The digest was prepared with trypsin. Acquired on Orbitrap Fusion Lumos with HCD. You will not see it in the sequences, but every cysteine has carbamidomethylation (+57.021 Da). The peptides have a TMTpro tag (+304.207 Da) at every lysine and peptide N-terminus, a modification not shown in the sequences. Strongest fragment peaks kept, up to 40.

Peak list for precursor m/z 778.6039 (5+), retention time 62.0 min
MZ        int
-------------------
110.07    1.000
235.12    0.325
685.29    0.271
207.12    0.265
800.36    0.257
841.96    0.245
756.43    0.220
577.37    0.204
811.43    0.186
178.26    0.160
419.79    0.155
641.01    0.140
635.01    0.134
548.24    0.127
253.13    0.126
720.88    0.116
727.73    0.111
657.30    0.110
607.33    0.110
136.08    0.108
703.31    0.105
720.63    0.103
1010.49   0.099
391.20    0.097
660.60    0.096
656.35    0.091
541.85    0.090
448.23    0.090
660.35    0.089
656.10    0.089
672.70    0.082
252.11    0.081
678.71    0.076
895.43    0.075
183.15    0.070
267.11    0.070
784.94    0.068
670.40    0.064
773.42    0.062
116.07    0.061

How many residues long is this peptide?
A total of 29 residues.

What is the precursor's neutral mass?
With 1.00728 as the proton mass, (m/z − 1.00728) × 5 = 3887.983 Da.

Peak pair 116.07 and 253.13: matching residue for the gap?
The spacing comes out at 137.06. That corresponds to histidine (H), residue mass 137.06.

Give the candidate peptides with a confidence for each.
1) TKPFAWGDGNHTLFHNPHVNPLPTGYEHP (confident, 99%)

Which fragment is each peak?
116.07 -> y(1) +P; 253.13 -> y(2) +H; 703.31 -> y(6); 800.36 -> y(7) +P; 1010.49 -> y(9) +PL; 419.79 -> b(2)++ +TK; 541.85 -> b(4)++ +PF; 577.37 -> b(5)++ +A; 670.40 -> b(6)++ +W; 756.43 -> b(8)++ +GD; 784.94 -> b(9)++ +G; 841.96 -> b(10)++ +N; 607.33 -> b(11)+++ +H; 641.01 -> b(12)+++ +T; 678.71 -> b(13)+++ +L; 727.73 -> b(14)+++ +F; 773.42 -> b(15)+++ +H; 811.43 -> b(16)+++ +N; 235.12 -> y(2)-H2O; 685.29 -> y(6)-H2O; 895.43 -> y(8)-H2O; 252.11 -> internal NH; 267.11 -> internal EH; 448.23 -> internal NPHV; 548.24 -> internal PTGYE; 110.07 -> imm H; 136.08 -> imm Y

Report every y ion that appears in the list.
y1, y2, y6, y7 and y9.

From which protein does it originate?
Cytochrome c oxidase subunit 6A2, mitochondrial (Cox6a2, P43023), residues 69 to 97.

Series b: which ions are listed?
b2, b4, b5, b6, b8, b9, b10, b11, b12, b13, b14, b15 and b16.

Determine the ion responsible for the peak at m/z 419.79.
Ion b(2)++ is the peak at m/z 419.79: the first 2 residues (TK), charge 2+.